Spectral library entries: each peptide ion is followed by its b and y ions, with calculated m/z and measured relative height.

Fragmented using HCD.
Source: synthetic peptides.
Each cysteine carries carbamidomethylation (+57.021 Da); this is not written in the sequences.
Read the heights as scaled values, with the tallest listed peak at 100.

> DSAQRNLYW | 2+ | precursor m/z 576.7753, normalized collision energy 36
203.066 16 b2
205.097 100 y1
274.103 2 b3
336.657 8 b6++
368.160 33 y2
393.199 9 b7++
402.162 3 b4
558.263 21 b5
672.306 75 b6
751.389 11 y5
785.390 80 b7
879.447 11 y6
948.453 47 b8
950.484 13 y7

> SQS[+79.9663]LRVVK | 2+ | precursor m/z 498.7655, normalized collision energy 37
147.113 97 y1
216.098 36 b2
246.181 18 y2
326.644 6 b5++
345.250 8 y3
383.096 4 b3
501.351 17 y4
614.435 100 y5
652.281 17 b5
751.350 9 b6
781.433 9 y6

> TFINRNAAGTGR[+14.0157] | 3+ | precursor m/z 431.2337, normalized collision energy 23
249.123 10 b2
347.204 1 y3
404.225 11 y4
408.725 1 y8++
409.219 3 b7++
465.747 21 y9++
475.262 6 y5
522.289 100 y10++
546.299 1 y6
595.823 12 y11++
817.432 1 b7

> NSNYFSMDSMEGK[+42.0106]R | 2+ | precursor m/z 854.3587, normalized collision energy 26
175.119 8 y1
202.082 32 b2
316.125 20 b3
345.224 1 y2
402.246 17 y3
479.188 30 b4
531.289 12 y4
626.257 8 b5
662.329 9 y5
696.800 1 y11++
713.289 1 b6
749.361 26 y6
864.388 36 y7
995.428 33 y8
1082.460 100 y9
1229.529 88 y10
1392.592 28 y11
1506.635 7 y12

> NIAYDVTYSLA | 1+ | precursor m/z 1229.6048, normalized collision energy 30
228.134 90 b2
299.171 100 b3
462.235 19 b4
577.262 43 b5
676.330 32 b6
777.378 19 b7
940.441 4 b8
1027.473 6 b9

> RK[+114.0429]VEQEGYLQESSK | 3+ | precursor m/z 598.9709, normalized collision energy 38
147.113 36 y1
234.145 23 y2
314.182 9 b4++
321.177 52 y3
378.212 8 b5++
399.246 11 b2
450.219 55 y4
471.244 8 b7++
498.315 32 b3
578.278 53 y5
627.357 67 b4
673.347 10 b10++
691.362 100 y6
755.416 35 b5
854.425 20 y7
884.458 17 b6
911.447 61 y8
941.480 31 b7
1040.490 21 y9
1104.543 12 b8

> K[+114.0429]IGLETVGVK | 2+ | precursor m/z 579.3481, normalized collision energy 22
147.113 6 y1
303.203 5 y3
356.229 38 b2
413.251 3 b3
503.319 3 y5
526.335 5 b4
632.361 9 y6
655.377 3 b5
745.445 6 y7
802.467 100 y8
855.493 5 b7
912.515 2 b8
915.551 6 y9
1011.583 8 b9

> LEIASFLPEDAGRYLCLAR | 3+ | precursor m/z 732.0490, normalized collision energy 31
175.119 7 y1
243.134 62 b2
356.218 13 b3
427.255 4 b4
540.293 100 y9++
597.806 22 y10++
662.327 1 y11++
710.854 59 y12++
767.396 24 y13++
795.418 3 y6
840.930 29 y14++
884.446 65 y15++
919.965 69 y16++
976.507 45 y17++
1041.028 6 y18++
1079.578 5 y9
1194.605 1 y10

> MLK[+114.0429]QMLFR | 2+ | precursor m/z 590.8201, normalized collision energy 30
175.119 37 y1
245.132 13 b2
322.187 27 y2
435.271 23 y3
468.758 44 y6++
487.270 40 b3
525.300 50 y7++
566.312 37 y4
694.370 100 y5
936.508 97 y6
1049.592 26 y7

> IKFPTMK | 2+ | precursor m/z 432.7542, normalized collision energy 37
147.113 31 y1
242.186 12 b2
278.153 54 y2
376.212 4 y6++
379.201 23 y3
389.255 10 b3
476.254 100 y4
623.322 65 y5
751.417 14 y6

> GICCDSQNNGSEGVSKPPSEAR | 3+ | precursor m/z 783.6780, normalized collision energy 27
171.113 15 b2
175.119 4 y1
246.156 13 y2
328.672 13 y6++
331.143 41 b3
392.719 6 y7++
436.235 7 y8++
485.769 2 y9++
491.174 6 b4
514.280 9 y10++
559.283 7 y5
578.801 6 y11++
606.201 9 b5
622.318 6 y12++
650.828 24 y13++
656.336 93 y6
693.233 4 b6
707.850 24 y14++
764.871 52 y15++
828.900 28 y16++
871.463 19 y8
872.416 69 y17++
929.930 72 y18++
935.335 4 b8
1009.945 100 y19++
1027.553 6 y10
1089.961 59 y20++
1156.596 2 y11
1379.495 2 b13

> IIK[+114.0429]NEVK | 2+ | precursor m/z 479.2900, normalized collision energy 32
147.113 6 y1
227.175 14 b2
422.748 4 y6++
731.405 100 y5
844.489 24 y6